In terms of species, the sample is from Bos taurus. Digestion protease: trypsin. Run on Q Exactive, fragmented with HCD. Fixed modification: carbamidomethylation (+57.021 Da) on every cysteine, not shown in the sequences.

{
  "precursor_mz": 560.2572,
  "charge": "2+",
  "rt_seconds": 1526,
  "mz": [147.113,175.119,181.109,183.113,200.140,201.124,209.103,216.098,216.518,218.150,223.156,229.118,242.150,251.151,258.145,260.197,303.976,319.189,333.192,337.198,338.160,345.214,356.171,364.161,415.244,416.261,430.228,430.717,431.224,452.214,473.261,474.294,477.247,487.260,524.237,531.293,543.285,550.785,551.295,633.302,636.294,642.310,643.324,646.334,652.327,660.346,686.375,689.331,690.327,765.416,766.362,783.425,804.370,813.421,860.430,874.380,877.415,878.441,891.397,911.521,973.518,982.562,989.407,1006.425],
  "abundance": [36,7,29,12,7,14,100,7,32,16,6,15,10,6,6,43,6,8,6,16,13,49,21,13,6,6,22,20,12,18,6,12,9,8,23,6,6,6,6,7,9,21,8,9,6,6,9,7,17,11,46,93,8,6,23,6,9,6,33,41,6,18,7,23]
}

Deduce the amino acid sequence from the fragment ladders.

Since the precursor at m/z 560.2572 has charge 2+, its neutral mass is 1118.500 Da.

y ions in order from the C-terminus, measured from water plus a proton (19.018):
y1 147.113: +128.095 = K
y2 333.192: +186.079 = W
y 633.302: +300.110 = a gap that may be H + Y, or N + W (this step gives no order)
y 690.327: +57.025 = G
y 804.370: +114.043 = N
y 891.397: +87.027 = S
y 1006.425: +115.028 = D
End of the y ladder to MH+: 113.08 = L/I

Partial sequence: LDSNG(300.110 Da)WK. L is written for L/I.

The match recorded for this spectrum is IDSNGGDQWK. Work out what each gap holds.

300.110 Da is GDQ, whose residues add up to 300.107.
Total: 1118.499 Da calculated, 1118.500 Da from the precursor.

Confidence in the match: confident
Assignments:
  147.113 y1
  333.192 y2
  633.302 y5
  690.327 y6
  804.370 y7
  891.397 y8
  1006.425 y9
  229.118 b2
  874.380 y8-NH3
  989.407 y9-NH3
  201.124 a2